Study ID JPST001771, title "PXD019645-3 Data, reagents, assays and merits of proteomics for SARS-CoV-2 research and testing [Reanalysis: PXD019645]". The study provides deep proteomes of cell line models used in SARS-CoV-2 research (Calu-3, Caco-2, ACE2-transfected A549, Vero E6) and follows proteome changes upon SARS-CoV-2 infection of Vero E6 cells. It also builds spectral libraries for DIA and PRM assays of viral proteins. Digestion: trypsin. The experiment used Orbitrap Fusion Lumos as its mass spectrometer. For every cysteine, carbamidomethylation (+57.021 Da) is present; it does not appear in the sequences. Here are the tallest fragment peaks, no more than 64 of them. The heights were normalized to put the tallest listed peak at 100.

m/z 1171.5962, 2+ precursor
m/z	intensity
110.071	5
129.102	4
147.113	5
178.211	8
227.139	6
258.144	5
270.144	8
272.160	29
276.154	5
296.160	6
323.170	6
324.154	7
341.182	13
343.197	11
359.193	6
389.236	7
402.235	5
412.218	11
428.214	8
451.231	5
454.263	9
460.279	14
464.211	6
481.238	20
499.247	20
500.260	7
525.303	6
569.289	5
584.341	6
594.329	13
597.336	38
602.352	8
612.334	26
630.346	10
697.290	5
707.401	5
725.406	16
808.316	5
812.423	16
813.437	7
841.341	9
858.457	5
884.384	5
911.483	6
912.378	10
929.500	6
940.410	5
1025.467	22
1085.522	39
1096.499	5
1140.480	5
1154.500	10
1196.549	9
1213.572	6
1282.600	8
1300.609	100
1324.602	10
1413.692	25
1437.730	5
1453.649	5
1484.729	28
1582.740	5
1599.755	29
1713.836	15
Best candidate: TGIASSILDAISQGSESQHALEK (0.99)
Modifications: none; Formula: C98H164N28O38; Calculated mass: 2341.1761 Da; Precursor error: +0.7 ppm; Share of listed intensity explained: 63%; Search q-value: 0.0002
Ion assignments:
* 1300.61 = y12
* 1085.52 = y10
* 597.34 = y5
* 1599.76 = y15
* 272.16 = b3
* 1484.73 = y14
* 612.33 = b7-H2O
* 1413.69 = y13
* 499.25 = b6-H2O
* 812.42 = y7
* 460.28 = y4
* 343.20 = b4
* 412.22 = b5-H2O
* 630.35 = b7
* 1196.55 = y11-NH3
* 602.35 = a7
* 1282.60 = y12-H2O
* 389.24 = y3
* 929.50 = b10
* 359.19 = internal-IASS
* 1213.57 = y11
* 911.48 = b10-H2O
* 451.23 = internal-HALE
* 258.14 = y2-H2O
* 1582.74 = y15-NH3
* 147.11 = y1
* 858.46 = b9
* 110.07 = immonium H
* 276.15 = y2
* 129.10 = y1-H2O